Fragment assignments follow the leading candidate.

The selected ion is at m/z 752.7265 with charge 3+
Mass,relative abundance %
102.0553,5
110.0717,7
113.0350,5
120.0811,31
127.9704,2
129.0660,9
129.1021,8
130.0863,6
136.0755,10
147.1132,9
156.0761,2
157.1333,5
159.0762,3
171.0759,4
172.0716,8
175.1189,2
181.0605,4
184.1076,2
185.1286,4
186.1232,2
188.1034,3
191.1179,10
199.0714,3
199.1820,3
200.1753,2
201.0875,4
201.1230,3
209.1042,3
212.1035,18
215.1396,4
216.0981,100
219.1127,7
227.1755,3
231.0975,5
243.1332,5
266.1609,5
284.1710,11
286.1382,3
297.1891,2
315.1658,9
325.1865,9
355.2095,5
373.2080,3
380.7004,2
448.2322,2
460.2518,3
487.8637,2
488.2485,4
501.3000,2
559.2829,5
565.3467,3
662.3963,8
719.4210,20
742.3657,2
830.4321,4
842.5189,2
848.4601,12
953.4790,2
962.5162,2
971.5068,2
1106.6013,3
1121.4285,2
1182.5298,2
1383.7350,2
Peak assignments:
  102.0553 imm. E
  110.0717 imm. H
  129.1021 y1-H2O
  130.0863 y1-NH3
  136.0755 imm. Y
  147.1132 y1
  157.1333 internal AI-CO
  184.1076 internal PN-CO
  185.1286 internal AI
  188.1034 a2
  199.0714 b2-NH3
  199.1820 internal II-CO
  209.1042 internal AH
  212.1035 internal PN
  215.1396 internal IE-CO
  216.0981 b2
  227.1755 internal II
  243.1332 internal IE
  266.1609 y2-H2O
  284.1710 y2
  315.1658 b3
  325.1865 internal PNI
  355.2095 y3
  488.2485 internal PNIY
  565.3467 y5
  662.3963 y6
  719.4210 y7
  848.4601 y8
  971.5068 y18^2
  1182.5298 b11
  1383.7350 y13
Suggested sequence: TNVPNIYAIGDIIEGPPLAHK plus an aluminium ion in place of three protons (+23.958 Da), site not determined
Confidence: 90%
Protein: Dihydrolipoyl dehydrogenase (pdhD, P21880); Organism: Bacillus subtilis; Observed mass: 2255.158 Da

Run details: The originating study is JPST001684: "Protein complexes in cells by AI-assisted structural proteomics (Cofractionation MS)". Sample: Bacillus subtilis subsp. subtilis str. 168. The sample: strain: 168. Protease used: trypsin. Analysis was carried out on Q Exactive.